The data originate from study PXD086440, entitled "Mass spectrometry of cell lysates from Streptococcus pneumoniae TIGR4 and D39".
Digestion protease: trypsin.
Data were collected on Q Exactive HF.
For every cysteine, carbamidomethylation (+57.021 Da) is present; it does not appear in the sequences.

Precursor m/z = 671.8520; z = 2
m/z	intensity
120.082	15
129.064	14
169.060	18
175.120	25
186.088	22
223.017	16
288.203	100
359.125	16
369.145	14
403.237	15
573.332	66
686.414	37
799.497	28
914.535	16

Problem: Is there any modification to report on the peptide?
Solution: No.

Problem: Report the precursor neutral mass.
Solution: Taking the proton mass 1.00728 off the m/z and then multiplying by 2 gives 1341.689 Da.

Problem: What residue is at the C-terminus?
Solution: Arginine, symbol R.

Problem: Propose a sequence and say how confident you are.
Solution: GQDQDLIGLDLR (prob. 0.99)

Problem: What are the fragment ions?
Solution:
m/z 175.120: y1
m/z 288.203: y2
m/z 403.237: y3
m/z 573.332: y5
m/z 686.414: y6
m/z 799.497: y7
m/z 914.535: y8
m/z 186.088: b2
m/z 169.060: b2-NH3